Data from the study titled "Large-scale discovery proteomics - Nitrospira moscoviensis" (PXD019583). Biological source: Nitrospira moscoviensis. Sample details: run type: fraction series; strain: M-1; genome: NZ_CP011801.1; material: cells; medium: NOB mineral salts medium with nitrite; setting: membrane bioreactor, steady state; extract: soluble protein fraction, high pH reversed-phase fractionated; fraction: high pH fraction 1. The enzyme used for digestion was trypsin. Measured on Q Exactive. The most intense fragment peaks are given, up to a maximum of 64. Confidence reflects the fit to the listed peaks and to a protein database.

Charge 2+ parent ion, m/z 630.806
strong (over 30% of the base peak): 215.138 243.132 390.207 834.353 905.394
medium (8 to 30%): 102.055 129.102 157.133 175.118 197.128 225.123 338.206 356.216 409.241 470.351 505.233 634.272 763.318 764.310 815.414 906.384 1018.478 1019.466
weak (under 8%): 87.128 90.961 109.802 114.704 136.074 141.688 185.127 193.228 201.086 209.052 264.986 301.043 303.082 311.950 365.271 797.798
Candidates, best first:
#1 ELLAAEEDTNR | confident, 99%
Mods: none | Explained intensity: 76% | Backbone bonds with an ion: 8 of 10 | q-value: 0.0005 | Species: Nitrospira moscoviensis | Precursor neutral mass: 1259.597 Da | Order not shown by the fragments: E1-L2, T9-N10
Ions assigned: a2 = 215.14, b2 = 243.13, y8 = 905.39, y7 = 834.35, y3 = 390.21, y9 = 1018.48, y6 = 763.32, y5 = 634.27, y4 = 505.23, y1 = 175.12, b3-H2O = 338.21, b2-H2O = 225.12, internal LA-CO = 157.13, a1 = 102.06, b4-H2O = 409.24, b3 = 356.22, internal LA = 185.13, internal AE = 201.09